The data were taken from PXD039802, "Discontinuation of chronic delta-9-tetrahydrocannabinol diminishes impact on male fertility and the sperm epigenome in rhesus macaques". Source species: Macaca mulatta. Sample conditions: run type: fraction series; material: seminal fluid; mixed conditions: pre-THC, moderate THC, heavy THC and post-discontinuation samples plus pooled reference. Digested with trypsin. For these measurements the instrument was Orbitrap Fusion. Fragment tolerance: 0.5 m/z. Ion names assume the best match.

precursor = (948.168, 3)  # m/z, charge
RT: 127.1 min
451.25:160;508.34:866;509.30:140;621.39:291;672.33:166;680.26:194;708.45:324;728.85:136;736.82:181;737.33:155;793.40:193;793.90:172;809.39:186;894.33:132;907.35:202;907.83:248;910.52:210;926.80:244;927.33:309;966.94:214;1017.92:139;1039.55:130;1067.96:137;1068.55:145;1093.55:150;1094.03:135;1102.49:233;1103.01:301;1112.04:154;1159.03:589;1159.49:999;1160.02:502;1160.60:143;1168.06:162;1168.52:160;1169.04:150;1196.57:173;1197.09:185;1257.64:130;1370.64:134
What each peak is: 451.25: y1, 508.34: y2, 621.39: y3, 708.45: y4, 809.39: y5, 910.52: y6, 1039.55: y7, 1257.64: y9, 1370.64: y10, 680.26: b9^2, 736.82: b10^2, 793.40: b11^2, 966.94: b14^2, 1017.92: b15^2, 1067.96: b16^2, 1168.06: b18^2, 1102.49: b17-H2O^2, 1159.03: b18-H2O^2, 1196.57: b19^2 or y19^2, 509.30: y2 M+1
What it could be:
- (tmtpro)-M(ox)VN(deam)GQEELHIISMETTSIGK(tmtpro): 70%
- (tmtpro)-MVN(deam)GQEELHIISM(ox)ETTSIGK(tmtpro): 20%